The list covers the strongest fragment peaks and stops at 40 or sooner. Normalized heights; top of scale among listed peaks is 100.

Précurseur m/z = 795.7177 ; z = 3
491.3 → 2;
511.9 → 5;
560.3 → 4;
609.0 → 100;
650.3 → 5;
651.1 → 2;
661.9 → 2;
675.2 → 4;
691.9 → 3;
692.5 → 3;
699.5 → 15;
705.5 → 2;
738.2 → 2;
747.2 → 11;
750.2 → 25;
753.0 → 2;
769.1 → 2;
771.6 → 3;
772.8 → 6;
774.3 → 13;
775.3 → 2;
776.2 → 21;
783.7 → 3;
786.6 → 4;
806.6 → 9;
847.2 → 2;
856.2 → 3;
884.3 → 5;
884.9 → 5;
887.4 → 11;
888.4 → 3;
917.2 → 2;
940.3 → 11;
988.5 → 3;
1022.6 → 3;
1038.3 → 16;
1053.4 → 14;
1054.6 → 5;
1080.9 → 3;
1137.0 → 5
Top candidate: (ac)-SSDASQGVITT(ph)PPPPSMPHK(tmt) (prob. 90%)
Share of listed intensity explained: 57%
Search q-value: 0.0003
Organism: Homo sapiens
Measured neutral mass: 2384.131 Da
Assignments:
609.0 y9++
650.3 y10-H3PO4++
675.2 b7+
699.5 y10++
750.2 y11++
774.3 b8+
775.3 b8+ isotope
806.6 y12++
856.2 y13++
887.4 b9+
988.5 b10+
1022.6 y7+

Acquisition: The origin of the sample is Homo sapiens. Sample conditions: strain: HEK293T; material: cells; extract: phosphopeptide enrichment (Fe-NTA); fraction: 5. Cleavage enzyme: trypsin. Recorded with CID fragmentation (instrument: Orbitrap Fusion Lumos). The fragment scans are low resolution (about ±0.5 m/z).